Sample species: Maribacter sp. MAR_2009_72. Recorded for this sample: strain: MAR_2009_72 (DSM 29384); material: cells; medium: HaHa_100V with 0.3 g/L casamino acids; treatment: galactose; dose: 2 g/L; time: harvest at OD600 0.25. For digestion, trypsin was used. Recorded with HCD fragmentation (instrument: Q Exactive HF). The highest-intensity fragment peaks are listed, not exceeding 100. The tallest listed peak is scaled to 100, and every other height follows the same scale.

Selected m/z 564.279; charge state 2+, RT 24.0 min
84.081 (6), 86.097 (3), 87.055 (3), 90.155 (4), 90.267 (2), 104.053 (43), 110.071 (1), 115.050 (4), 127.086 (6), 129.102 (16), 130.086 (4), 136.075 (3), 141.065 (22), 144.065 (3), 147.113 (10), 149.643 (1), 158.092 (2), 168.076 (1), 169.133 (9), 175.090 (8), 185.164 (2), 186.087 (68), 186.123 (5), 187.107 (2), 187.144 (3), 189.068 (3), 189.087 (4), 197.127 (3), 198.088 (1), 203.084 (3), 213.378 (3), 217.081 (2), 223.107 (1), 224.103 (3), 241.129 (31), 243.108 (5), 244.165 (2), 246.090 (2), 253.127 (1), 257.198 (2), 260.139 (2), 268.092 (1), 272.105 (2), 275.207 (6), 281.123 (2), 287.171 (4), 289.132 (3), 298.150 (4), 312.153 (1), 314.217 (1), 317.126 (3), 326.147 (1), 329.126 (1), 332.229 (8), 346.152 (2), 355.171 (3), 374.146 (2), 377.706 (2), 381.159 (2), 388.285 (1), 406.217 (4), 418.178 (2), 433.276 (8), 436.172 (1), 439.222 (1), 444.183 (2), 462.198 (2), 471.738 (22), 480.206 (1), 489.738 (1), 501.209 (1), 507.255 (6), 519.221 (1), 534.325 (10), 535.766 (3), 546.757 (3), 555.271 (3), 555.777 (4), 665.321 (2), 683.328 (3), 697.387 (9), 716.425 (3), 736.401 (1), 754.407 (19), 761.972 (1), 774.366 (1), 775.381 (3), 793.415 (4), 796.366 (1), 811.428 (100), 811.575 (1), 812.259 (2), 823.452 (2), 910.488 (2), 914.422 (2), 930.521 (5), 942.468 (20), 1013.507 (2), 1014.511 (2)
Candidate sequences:
- GGAMGGYTTGKK (99%)
PTMs: none
Cleavages seen: 11 of 11
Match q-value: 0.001
Peptide ends: one end was not made by the enzyme
Order taken from the database: none
Identified fragments: imm(K-NH3) at 84.081; a2 at 87.055; imm(M) at 104.053; b2 at 115.050; y1-H2O at 129.102; y1-NH3 at 130.086; imm(Y) at 136.075; y1 at 147.113; a3 at 158.092; b3-H2O at 168.076; internal-AM-CO at 175.090; b3 at 186.087; internal-GK at 186.123; internal-MG at 189.068; internal-AM at 203.084; internal-MGG at 246.090; y2-H2O at 257.198; y2 at 275.207; internal-TGK at 287.171; a4 at 289.132; y3-H2O at 314.217; b4 at 317.126; y3 at 332.229; a5 at 346.152; b5 at 374.146; y7(2+) at 377.706; y8(2+) at 406.217; y4 at 433.276; y9(2+) at 471.738; y10(2+) at 507.255; y5 at 534.325; y11(2+) at 535.766; p-H2O(2+) at 555.271; y6 at 697.387; y7-H2O at 736.401; y7 at 754.407; y8-H2O at 793.415; y8 at 811.428; y9 at 942.468; y10 at 1013.507; y10 iso1 at 1014.511